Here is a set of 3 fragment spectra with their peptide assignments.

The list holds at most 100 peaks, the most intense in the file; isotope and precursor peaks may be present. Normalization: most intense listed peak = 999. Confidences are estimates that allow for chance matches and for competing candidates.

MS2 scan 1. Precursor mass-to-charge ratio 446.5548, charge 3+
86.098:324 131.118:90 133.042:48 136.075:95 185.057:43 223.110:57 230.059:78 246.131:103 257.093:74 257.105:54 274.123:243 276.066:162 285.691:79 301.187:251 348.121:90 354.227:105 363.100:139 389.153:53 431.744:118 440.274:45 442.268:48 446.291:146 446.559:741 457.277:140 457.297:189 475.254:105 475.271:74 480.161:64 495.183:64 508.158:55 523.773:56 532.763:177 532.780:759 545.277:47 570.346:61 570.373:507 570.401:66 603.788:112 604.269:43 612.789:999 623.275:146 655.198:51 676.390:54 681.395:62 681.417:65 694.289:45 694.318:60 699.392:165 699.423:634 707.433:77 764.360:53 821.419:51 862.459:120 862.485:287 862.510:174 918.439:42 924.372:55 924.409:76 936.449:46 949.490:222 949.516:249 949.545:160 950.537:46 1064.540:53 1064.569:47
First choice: LC(cam)DSYEIRPGK [99%]
Labelled peaks: 86.098: imm(L/I), 133.042: imm(C(cam)), 136.075: imm(Y), 246.131: a2, 274.123: b2, 276.066: internal C(cam)D, 285.691: y5++, 301.187: y3, 363.100: internal C(cam)DS, 389.153: b3, 431.744: y7++, 446.559: precursor+++, 457.297: y4, 475.254: y8++, 523.773: y9-H2O++, 532.780: y9++, 570.373: y5, 603.788: y10-H2O++, 604.269: y10-NH3++, 612.789: y10++, 681.395: y6-H2O, 699.423: y6, 862.485: y7, 949.516: y8, 1064.540: y9

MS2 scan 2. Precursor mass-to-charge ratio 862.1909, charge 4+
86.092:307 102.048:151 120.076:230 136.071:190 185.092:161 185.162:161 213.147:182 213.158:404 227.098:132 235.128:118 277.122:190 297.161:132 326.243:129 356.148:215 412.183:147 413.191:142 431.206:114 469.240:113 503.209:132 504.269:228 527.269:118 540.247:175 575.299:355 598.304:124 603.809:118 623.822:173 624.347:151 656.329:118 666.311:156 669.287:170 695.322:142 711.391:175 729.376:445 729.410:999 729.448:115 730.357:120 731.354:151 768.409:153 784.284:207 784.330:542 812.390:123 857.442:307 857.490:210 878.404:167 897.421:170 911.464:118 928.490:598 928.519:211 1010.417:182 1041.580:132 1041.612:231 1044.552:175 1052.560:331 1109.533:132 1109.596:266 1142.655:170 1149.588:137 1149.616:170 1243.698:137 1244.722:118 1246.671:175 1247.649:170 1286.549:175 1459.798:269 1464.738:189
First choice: VLLPAQDQEDPEEFYVLSETTLAQPQSLER [90%]
Labelled peaks: 185.162: a2, 213.158: b2, 326.243: b3, 412.183: internal PAQD, 503.209: internal PEEF, 504.269: y4, 711.391: y6-H2O, 729.376: y6, 730.357: y13++, 857.442: y7, 911.464: y8-NH3, 928.490: y8, 1041.580: y9, 1109.533: b10

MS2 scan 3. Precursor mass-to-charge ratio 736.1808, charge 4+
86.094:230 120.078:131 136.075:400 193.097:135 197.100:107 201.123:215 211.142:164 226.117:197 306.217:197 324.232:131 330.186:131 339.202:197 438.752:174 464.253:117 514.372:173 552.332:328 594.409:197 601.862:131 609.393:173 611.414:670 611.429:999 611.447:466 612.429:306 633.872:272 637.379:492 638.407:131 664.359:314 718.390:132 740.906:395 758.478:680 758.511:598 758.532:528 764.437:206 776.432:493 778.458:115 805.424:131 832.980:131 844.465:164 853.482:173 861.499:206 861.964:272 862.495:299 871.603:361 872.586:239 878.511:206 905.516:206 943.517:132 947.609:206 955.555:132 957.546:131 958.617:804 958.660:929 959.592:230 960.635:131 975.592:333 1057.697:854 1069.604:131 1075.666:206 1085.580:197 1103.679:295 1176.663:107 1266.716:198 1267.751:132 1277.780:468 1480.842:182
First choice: VVGRPQPQLQYVDALGYVSLFPLLLR [90%]
Labelled peaks: 86.094: imm(L/I), 120.078: imm(F), 136.075: imm(Y), 201.123: internal SL, 306.217: y5++, 324.232: internal PLL, 514.372: y4, 552.332: b10++, 594.409: y5-NH3, 601.862: y10-H2O++, 609.393: a6, 611.429: y5, 612.429: y5 13C, 637.379: b6, 740.906: b13++, 758.478: y6, 776.432: b14++, 832.980: b15++, 844.465: b8-H2O, 862.495: b8, 957.546: b9-H2O, 958.617: y8, 975.592: b9, 1057.697: y9, 1266.716: b11, 1277.780: y11

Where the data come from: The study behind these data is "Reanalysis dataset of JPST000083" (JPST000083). The sample analysed here came from Homo sapiens. Deep proteome profiling of a human induced pluripotent stem cell line by single-shot LC-MS/MS on a two-meter monolithic silica C18 capillary column without prefractionation. there are no experimental groups. Digestion was done with trypsin. The experiment used TripleTOF 5600 as its mass spectrometer.